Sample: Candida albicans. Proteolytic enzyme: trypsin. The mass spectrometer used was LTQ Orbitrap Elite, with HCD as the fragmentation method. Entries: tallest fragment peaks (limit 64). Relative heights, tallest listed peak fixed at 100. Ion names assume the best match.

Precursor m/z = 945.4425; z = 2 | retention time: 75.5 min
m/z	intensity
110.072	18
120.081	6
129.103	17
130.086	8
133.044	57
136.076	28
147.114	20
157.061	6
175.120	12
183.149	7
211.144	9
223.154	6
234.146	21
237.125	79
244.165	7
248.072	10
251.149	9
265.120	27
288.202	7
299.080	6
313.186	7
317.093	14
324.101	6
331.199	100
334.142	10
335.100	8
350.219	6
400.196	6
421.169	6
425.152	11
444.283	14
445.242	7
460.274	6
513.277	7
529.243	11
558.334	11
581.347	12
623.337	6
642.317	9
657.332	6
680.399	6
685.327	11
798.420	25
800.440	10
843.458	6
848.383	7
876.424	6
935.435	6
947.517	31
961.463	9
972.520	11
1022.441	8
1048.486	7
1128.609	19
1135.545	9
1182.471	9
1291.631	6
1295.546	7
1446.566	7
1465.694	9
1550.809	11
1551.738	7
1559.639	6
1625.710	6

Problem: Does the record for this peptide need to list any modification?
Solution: Yes, the peptide has carbamidomethylation on C3.

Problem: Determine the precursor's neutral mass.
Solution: M = (m/z − 1.00728) × 2 = 1888.870 Da.

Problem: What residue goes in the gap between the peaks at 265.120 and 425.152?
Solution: A difference of 160.032 is observed; it matches cysteine (C) with carbamidomethylation, residue mass 160.031.

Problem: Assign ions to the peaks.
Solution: y1 at 147.11 | y2 at 234.15 | y3 at 331.20 | y4 at 444.28 | y5 at 581.35 | y8 at 972.52 | y10 at 1128.61 | b2 at 265.12 | b3 at 425.15 | y1-H2O at 129.10 | y1-NH3 at 130.09 | y3-H2O at 313.19 | a2 at 237.13 | int. IP-CO at 183.15 | int. IP at 211.14 | int. C[Carbamidomethyl]S at 248.07 | int. HI at 251.15 | int. YC[Carbamidomethyl] at 324.10 | int. VHI at 350.22 | int. EYVH at 529.24 | imm(H) at 110.07 | imm(C(cam)) at 133.04 | imm(Y) at 136.08

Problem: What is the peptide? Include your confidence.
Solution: TYC[Carbamidomethyl]SSYGVEYVHIPSK
Confidence: confident